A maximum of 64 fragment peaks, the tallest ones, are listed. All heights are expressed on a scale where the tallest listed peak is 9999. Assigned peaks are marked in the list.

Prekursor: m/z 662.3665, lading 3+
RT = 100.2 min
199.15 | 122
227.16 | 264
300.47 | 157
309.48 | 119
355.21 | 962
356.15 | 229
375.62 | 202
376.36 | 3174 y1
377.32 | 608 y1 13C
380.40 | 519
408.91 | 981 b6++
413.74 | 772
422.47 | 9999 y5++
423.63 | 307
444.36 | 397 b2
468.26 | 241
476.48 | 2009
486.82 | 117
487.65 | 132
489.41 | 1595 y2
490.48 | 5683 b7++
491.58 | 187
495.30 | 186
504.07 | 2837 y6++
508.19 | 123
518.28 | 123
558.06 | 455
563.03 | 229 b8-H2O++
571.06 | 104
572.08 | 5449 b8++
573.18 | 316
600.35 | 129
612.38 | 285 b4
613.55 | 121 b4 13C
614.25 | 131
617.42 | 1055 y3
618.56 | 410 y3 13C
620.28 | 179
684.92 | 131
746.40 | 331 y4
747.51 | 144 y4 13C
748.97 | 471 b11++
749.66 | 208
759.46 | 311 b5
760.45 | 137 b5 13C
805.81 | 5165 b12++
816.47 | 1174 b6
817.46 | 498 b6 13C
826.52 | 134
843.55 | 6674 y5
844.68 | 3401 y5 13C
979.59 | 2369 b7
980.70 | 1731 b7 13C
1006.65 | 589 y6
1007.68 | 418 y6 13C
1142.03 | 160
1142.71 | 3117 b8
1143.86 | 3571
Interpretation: (+229.16)-TLPAM(+15.99)GYYPEQIK(+229.16)
Match probability: 99%
Could also be: -
Modifications: a TMT 6/10/11-plex tag on the N-terminus, oxidation on M5 and a TMT 6/10/11-plex tag on K13 | Molecular formula: C86[13C]8H147N17[15N]2O25S | Mass error: +1.6 ppm | Matched intensity: 83% | Backbone bonds with an ion: 10 of 12 | Protein match: Cobalamin synthesis protein P47K (PAPYR_6463, A0ABQ8UME8) | Species: Paratrimastix pyriformis | Observed mass: 1984.078 Da

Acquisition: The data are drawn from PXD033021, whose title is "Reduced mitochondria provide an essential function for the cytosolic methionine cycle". The sample was taken from Paratrimastix pyriformis. Sample conditions: material: cells; tmt channels: differential centrifugation subcellular fractions (LOPIT). Peptides were produced with trypsin as the protease. The spectra come from Orbitrap Fusion, and fragmentation was by CID. MS2 resolution: low (0.5 m/z tolerance).